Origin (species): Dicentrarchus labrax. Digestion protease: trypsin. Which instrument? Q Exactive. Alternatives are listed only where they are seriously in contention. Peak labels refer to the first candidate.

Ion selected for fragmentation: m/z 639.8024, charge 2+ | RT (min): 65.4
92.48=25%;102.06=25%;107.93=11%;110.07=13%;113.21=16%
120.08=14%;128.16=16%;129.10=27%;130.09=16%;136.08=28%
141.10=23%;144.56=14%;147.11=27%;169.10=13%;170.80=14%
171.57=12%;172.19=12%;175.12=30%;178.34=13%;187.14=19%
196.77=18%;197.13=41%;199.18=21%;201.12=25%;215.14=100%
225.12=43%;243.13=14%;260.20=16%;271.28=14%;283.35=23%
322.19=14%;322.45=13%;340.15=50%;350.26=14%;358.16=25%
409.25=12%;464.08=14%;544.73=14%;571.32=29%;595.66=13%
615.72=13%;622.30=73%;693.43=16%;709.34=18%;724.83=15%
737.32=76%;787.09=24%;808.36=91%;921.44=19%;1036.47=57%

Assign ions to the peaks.
a2 at 215.14; y7 at 808.36; y6 at 737.32; y5 at 622.30; y9 at 1036.47; b3-H2O at 340.15; b2-H2O at 225.12; y1 at 175.12; b3 at 358.16; internal SI at 201.12; a1 at 102.06; y8 at 921.44; b2 at 243.13

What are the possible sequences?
{"ELDLADSC(+57.02)SIR": "99%"}

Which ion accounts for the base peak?
Ion a2 is the peak at m/z 215.14: the first 2 residues (EL), charge 1+, minus CO.